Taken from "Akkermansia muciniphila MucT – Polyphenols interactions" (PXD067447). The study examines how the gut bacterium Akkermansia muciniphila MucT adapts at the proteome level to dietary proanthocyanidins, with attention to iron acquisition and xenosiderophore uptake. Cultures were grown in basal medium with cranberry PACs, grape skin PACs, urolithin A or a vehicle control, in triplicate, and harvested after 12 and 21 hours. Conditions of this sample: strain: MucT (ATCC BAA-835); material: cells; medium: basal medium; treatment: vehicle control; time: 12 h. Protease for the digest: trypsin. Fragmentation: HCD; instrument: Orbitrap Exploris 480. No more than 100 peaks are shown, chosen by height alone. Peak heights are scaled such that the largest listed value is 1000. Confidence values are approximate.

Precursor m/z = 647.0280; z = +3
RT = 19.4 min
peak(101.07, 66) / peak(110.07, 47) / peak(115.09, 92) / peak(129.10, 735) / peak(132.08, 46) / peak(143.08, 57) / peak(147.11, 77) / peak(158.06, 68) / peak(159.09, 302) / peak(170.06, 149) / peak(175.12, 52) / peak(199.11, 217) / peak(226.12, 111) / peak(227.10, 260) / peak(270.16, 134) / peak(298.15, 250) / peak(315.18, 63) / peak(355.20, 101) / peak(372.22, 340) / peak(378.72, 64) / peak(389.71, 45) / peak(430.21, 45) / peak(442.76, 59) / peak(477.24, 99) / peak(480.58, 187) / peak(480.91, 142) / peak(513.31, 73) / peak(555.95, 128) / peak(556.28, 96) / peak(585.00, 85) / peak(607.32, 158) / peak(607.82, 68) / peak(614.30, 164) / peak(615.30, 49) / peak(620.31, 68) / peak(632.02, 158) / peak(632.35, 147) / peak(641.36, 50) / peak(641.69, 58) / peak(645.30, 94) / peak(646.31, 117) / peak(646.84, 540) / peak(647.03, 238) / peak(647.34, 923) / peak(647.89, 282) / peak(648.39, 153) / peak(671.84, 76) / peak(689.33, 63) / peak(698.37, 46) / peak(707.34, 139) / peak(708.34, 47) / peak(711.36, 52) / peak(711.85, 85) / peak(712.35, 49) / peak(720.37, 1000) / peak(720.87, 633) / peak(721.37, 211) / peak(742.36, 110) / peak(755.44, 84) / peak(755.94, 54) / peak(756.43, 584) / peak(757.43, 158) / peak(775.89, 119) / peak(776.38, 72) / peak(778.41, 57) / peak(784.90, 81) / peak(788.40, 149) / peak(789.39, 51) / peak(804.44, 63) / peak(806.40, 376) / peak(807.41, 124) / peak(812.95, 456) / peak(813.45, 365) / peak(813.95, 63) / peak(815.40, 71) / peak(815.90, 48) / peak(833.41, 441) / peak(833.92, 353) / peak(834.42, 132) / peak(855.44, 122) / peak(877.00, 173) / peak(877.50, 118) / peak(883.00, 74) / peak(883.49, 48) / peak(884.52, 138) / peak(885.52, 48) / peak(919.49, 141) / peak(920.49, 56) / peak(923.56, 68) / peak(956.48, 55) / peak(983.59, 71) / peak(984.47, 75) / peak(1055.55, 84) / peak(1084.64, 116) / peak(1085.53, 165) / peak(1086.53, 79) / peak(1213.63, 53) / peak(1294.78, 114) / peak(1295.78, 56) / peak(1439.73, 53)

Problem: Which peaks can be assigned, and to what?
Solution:
101.07,immonium Q
129.10,y1-H2O
147.11,y1
159.09,immonium W
298.15,b2-NH3
315.18,b2
355.20,y3-NH3
372.22,y3
378.72,y7²⁺
430.21,b3
442.76,y8²⁺
585.00,y16³⁺
641.36,prec-NH3³⁺
641.69,prec-NH3³⁺ 13C
645.30,b5
647.03,prec³⁺
742.36,b6
755.44,y14²⁺
755.94,y14²⁺ 13C
756.43,y7
757.43,y7 13C
804.44,y15-NH3²⁺
812.95,y15²⁺
813.45,y15²⁺ 13C
813.95,y15²⁺ 13C2
855.44,b7
877.00,y16²⁺
877.50,y16²⁺ 13C
884.52,y8
885.52,y8 13C
956.48,b8
983.59,y9
1055.55,b9
1084.64,y10
1294.78,y12
1295.78,y12 13C

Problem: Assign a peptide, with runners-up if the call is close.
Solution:
- WKDSQPLTVKPSSLPQK (confidence 99%)